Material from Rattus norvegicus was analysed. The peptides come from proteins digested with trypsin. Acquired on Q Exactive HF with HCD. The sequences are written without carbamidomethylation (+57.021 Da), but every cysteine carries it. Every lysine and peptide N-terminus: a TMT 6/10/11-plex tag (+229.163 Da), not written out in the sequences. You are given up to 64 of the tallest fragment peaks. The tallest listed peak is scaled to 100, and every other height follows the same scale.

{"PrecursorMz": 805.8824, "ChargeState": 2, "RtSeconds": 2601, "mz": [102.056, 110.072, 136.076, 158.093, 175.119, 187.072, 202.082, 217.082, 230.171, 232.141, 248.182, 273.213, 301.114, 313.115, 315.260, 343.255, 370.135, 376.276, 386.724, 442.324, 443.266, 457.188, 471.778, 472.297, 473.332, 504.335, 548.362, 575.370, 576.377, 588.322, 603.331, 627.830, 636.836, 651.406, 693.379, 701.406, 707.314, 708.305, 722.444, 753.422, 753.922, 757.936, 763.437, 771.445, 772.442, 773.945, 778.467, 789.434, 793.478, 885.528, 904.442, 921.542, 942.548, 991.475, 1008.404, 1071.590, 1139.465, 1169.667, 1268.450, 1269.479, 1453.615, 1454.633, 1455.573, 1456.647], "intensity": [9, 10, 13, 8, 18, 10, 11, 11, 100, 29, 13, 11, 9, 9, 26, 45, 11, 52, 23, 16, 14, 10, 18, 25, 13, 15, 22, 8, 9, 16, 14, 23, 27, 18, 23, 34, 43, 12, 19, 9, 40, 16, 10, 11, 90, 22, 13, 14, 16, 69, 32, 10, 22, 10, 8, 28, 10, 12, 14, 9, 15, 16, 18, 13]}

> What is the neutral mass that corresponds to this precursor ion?
In daltons, 1609.750, from (m/z − 1.00728) × 2.

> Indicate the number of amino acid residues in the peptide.
11 amino acid residues.

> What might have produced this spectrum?
1. IEMWDSMQEGR, almost certain

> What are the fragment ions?
- y1, 175.119
- y2, 232.141
- y6, 707.314
- y9, 1139.465
- b1, 343.255
- b2, 472.297
- b3, 603.331
- b5, 904.442
- b6, 991.475
- y1-NH3, 158.093
- a1, 315.260
- imm E, 102.056
- whole tag, 230.171